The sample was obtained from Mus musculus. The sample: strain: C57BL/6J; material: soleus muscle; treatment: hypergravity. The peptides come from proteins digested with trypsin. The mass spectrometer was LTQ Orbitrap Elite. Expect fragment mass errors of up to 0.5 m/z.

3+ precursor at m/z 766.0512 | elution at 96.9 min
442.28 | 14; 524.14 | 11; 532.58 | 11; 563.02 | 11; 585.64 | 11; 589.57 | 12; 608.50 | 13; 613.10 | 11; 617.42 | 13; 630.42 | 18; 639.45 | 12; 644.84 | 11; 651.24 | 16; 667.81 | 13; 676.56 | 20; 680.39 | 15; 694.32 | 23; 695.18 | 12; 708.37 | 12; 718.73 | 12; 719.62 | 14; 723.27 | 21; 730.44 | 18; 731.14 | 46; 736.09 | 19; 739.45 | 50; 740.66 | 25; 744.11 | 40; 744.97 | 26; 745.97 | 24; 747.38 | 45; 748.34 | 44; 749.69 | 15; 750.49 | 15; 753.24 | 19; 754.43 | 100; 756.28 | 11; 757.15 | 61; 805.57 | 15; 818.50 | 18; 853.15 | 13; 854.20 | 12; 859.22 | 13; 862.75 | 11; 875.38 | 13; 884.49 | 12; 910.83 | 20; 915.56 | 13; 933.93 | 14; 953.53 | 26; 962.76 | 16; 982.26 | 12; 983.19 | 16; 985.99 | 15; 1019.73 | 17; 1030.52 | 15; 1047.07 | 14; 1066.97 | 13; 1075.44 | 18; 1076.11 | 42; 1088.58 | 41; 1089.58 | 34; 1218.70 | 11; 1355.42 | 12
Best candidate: (cam)-SEFKLELDDVTSNMEQIIK
Reliability: very weak, 15%
Alternatives: SEFK(cam)LELDDVTSNMEQIIK - very weak, 10%
Neutral mass: 2295.132 Da
Fragment matches (top candidate): 953.53: b16-H2O 2+, 753.24: y13 2+, 630.42: y5, 1075.44: b18 2+, 962.76: b16 2+ or y8, 608.50: b10-H2O 2+, 667.81: b11 2+, 875.38: y7, 617.42: b10 2+, 639.45: y11 2+, 532.58: y9 2+